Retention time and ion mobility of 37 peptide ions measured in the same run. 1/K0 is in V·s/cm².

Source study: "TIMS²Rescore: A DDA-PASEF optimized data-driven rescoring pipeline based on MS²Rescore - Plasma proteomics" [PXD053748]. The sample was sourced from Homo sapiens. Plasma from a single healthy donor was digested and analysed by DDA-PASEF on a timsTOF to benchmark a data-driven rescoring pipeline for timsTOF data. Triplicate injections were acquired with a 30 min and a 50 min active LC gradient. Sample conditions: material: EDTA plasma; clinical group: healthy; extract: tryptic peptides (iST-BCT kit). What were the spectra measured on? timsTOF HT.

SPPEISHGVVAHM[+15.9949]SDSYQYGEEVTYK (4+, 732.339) RT 20.0 min; 1/K0 = 0.940
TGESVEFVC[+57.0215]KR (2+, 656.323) RT 15.7 min; 1/K0 = 0.970
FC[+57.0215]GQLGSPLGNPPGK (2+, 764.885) RT 23.0 min; 1/K0 = 1.003
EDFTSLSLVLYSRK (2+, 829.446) RT 30.0 min; 1/K0 = 1.149
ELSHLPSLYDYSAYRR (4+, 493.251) RT 24.9 min; 1/K0 = 0.794
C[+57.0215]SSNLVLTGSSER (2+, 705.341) RT 17.8 min; 1/K0 = 0.972
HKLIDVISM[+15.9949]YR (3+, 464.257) RT 22.8 min; 1/K0 = 0.783
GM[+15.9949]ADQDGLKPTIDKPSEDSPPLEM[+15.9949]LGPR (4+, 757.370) RT 23.6 min; 1/K0 = 0.966
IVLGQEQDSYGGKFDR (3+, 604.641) RT 19.6 min; 1/K0 = 0.865
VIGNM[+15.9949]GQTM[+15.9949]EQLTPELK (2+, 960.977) RT 21.8 min; 1/K0 = 1.126
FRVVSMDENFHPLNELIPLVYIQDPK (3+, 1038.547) RT 32.4 min; 1/K0 = 1.071
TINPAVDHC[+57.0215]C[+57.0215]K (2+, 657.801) RT 11.4 min; 1/K0 = 0.934
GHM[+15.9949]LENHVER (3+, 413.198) RT 7.9 min; 1/K0 = 0.722
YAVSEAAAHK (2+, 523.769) RT 10.5 min; 1/K0 = 0.870
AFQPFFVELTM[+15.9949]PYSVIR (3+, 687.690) RT 33.2 min; 1/K0 = 0.929
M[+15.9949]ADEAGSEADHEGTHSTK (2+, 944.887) RT 7.1 min; 1/K0 = 1.106
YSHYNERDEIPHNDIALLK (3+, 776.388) RT 21.0 min; 1/K0 = 0.917
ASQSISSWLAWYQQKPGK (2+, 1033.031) RT 30.0 min; 1/K0 = 1.259
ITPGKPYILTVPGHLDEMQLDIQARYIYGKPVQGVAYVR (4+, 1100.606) RT 31.0 min; 1/K0 = 1.185
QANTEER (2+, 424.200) RT 3.5 min; 1/K0 = 0.767
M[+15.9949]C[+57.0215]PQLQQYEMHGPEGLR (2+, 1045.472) RT 21.8 min; 1/K0 = 1.181
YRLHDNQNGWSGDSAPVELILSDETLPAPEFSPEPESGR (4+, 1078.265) RT 31.8 min; 1/K0 = 0.952
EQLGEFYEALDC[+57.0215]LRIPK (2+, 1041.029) RT 31.8 min; 1/K0 = 1.243
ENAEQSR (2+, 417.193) RT 2.4 min; 1/K0 = 0.738
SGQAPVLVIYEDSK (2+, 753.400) RT 26.8 min; 1/K0 = 1.014
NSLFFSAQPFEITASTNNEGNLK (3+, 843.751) RT 31.9 min; 1/K0 = 1.051
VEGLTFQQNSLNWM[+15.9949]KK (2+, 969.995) RT 25.0 min; 1/K0 = 1.153
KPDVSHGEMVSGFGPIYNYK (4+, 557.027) RT 24.2 min; 1/K0 = 0.878
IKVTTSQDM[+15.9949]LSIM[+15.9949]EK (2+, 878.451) RT 19.1 min; 1/K0 = 1.097
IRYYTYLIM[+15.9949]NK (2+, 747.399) RT 22.9 min; 1/K0 = 1.041
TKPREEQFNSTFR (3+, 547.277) RT 13.8 min; 1/K0 = 0.778
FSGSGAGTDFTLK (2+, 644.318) RT 21.9 min; 1/K0 = 0.947
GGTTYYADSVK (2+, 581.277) RT 14.6 min; 1/K0 = 0.890
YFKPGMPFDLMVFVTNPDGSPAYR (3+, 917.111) RT 33.0 min; 1/K0 = 0.992
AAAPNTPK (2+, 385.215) RT 8.2 min; 1/K0 = 0.722
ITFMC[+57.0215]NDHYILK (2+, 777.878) RT 25.2 min; 1/K0 = 1.056
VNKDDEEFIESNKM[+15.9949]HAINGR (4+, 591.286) RT 14.8 min; 1/K0 = 0.863